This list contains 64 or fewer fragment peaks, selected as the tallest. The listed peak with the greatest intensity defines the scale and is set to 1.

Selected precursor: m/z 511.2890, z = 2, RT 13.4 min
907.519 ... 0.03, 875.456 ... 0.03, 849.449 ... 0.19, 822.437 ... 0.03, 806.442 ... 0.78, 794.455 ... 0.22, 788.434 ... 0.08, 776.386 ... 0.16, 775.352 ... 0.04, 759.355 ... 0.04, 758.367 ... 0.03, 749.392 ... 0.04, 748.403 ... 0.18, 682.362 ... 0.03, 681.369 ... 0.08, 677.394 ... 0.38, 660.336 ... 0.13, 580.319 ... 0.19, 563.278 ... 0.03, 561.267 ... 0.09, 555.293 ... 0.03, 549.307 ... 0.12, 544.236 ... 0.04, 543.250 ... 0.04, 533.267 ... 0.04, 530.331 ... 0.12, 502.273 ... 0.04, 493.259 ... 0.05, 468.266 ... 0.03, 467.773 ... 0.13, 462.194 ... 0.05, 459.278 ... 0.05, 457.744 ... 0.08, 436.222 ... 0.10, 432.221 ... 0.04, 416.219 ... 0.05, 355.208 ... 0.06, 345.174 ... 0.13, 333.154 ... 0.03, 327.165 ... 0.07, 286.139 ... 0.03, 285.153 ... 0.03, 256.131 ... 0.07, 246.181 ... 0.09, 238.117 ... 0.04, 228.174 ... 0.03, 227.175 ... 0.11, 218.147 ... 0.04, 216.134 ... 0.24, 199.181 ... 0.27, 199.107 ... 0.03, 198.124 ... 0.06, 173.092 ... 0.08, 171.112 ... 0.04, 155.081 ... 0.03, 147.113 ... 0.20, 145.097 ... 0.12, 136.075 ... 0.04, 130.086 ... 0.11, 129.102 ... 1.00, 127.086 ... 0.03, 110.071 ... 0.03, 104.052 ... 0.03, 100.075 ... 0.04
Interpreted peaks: 147.113 = y1 +K | 246.181 = y2 +V | 530.331 = y5 +ANV | 677.394 = y6 +F | 806.442 = y7 +E | 467.773 = y8++ +K | 216.134 = b2 +SK | 345.174 = b3 +E | 563.278 = b5 +FA | 776.386 = b7 +NV | 875.456 = b8 +V | 129.102 = y1-H2O | 130.086 = y1-NH3 | 788.434 = y7-H2O | 198.124 = b2-H2O | 199.107 = b2-NH3 | 327.165 = b3-H2O | 238.117 = b4-NH3++ | 759.355 = b7-NH3 | 502.273 = p-H2O++ | 285.153 = internal ANV | 333.154 = internal FAN | 432.221 = internal FANV
Sequences that fit:
  SKEFANVVK, 0.99
Modifications: none
Chemical formula: C46H76N12O14
Backbone bonds with an ion: 7 of 8
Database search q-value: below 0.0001
Taxon: Cellulophaga lytica
Likely interfering peptide: IILTPQHAK, 2+, precursor 510.82. Ions: 227.175 = b2 | 355.208 = y3 | 580.319 = y5 | 681.369 = y6 | 794.455 = y7

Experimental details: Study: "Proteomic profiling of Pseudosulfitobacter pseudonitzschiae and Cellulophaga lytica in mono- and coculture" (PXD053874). Species in the dataset: Cellulophaga lytica and Pseudosulfitobacter pseudonitzschiae. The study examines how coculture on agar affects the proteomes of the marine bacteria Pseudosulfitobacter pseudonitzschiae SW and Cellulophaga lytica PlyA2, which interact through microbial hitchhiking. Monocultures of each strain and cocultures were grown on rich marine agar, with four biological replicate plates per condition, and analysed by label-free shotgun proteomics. Experimental condition: material: cells from agar colonies; medium: RMAR agar (1.2% agar). The peptides result from digestion with trypsin. Instrument and fragmentation method: Orbitrap Exploris 480, HCD.